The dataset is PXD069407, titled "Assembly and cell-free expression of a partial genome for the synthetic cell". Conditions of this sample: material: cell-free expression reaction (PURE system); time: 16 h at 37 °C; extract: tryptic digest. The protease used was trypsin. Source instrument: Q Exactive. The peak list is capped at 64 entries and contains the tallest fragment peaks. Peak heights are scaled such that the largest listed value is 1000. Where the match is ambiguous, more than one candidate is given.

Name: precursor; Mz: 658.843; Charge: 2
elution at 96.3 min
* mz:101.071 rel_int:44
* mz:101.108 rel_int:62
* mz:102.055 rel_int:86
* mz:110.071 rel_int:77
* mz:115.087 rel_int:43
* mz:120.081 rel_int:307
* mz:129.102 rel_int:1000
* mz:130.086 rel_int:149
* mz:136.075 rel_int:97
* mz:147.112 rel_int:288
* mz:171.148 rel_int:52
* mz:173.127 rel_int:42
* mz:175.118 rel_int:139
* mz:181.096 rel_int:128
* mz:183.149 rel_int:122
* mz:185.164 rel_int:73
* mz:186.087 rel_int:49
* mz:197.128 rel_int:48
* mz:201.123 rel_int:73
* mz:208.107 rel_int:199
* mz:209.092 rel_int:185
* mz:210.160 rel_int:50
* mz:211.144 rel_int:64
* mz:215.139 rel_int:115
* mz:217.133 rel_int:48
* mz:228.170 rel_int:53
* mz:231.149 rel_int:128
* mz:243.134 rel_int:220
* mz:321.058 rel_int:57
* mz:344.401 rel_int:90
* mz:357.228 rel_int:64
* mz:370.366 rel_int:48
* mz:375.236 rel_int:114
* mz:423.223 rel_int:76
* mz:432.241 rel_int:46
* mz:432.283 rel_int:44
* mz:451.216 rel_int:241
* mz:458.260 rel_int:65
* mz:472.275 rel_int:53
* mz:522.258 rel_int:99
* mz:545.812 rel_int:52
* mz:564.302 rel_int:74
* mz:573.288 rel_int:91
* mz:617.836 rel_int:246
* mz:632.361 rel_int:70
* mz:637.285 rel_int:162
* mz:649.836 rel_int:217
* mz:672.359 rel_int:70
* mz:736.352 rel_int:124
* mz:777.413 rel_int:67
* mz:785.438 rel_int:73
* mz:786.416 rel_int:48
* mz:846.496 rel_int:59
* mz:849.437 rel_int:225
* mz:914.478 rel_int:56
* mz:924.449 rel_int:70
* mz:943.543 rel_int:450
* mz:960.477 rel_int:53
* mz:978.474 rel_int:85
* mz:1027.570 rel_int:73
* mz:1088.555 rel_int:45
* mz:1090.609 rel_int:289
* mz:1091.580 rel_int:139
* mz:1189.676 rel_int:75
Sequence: QPLELVDM(+15.99)VEK
Confidence: 99%
PTMs: oxidation on M8 | Molecular formula: C57H97N13O20S | Theoretical neutral mass: 1315.6694 Da | Intensity explained: 49% | Source protein: Small ribosomal subunit protein uS9 (rpsI, P0A7X5) | Location: 50-60 | Observed mass: 1315.671 Da | Order taken from the database: Q1-L3, M8-E10
Assigned peaks:
m/z 101.071: a1
m/z 101.108: imm K
m/z 102.055: imm E
m/z 129.102: y1-H2O
m/z 130.086: y1-NH3
m/z 147.112: y1
m/z 208.107: b2-H2O
m/z 209.092: b2-NH3
m/z 451.216: b4-NH3
m/z 458.260: y4-CH4SO
m/z 522.258: y4
m/z 564.302: b5-NH3
m/z 573.288: y5-CH4SO
m/z 637.285: y5
m/z 649.836: precursor-H2O++
m/z 672.359: y6-CH4SO
m/z 736.352: y6
m/z 777.413: b7-H2O
m/z 785.438: y7-CH4SO
m/z 849.437: y7
m/z 914.478: y8-CH4SO
m/z 924.449: b8-H2O
m/z 960.477: y8-H2O
m/z 978.474: y8
m/z 1027.570: y9-CH4SO
Probable second peptide in the scan: KVFPTLSLGLDK [z=2] - b2 228.170, b3 375.236, y4 432.241, y6 632.361, y8 846.496, y9 943.543, y10 1090.609, y11 1189.676